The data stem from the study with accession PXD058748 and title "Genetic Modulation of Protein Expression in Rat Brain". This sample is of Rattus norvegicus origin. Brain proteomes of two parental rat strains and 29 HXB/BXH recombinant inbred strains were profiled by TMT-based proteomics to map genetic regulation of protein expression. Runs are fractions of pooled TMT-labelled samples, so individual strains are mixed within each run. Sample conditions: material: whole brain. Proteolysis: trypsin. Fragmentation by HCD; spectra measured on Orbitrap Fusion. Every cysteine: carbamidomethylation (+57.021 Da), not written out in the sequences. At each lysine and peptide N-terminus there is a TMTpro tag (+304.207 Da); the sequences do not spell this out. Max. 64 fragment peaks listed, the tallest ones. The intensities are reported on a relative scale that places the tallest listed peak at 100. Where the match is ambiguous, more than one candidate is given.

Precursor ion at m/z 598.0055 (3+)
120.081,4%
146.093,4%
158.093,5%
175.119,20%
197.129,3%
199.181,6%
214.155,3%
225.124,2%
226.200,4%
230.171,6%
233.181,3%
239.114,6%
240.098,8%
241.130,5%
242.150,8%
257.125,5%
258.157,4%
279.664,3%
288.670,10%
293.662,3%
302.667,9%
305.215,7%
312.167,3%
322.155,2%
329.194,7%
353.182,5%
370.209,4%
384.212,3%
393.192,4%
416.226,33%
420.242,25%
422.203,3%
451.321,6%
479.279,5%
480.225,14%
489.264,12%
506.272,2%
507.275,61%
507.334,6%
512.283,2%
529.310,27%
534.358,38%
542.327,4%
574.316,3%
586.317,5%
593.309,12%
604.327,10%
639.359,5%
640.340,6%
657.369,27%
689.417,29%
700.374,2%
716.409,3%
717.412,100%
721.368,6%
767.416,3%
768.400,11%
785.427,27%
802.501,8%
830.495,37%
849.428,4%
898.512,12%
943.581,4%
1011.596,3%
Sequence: DSPLLLQQISAM[+15.9949]R (99%)
Mods: oxidation on M12; Molecular formula: C71[13C]7H135N19[15N]2O24S; Calculated monoisotopic mass: 1790.9885 Da; Precursor error: +3.4 ppm; Intensity explained: 74%; Observed mass: 1790.995 Da
Peak identities:
  717.412 b4
  507.275 b2
  830.495 b5
  416.226 y4-CH4SO
  689.417 a4
  657.369 y6-CH4SO
  785.427 y7-CH4SO
  529.310 y5-CH4SO
  420.242 b1
  175.119 y1
  480.225 y4
  898.512 y8-CH4SO
  593.309 y5
  489.264 b2-H2O
  604.327 b3
  802.501 a5
  242.150 LQ internal
  305.215 whole tag
  329.194 y3-CH4SO
  721.368 y6
  257.125 QQ internal
  158.093 y1-NH3
  586.317 b3-H2O
  479.279 a2
  943.581 b6
  849.428 y7
  370.209 LQQ internal
  258.157 y2-CH4SO
  393.192 y3
  1011.596 y9-CH4SO
  214.155 LQ-CO internal
  322.155 y2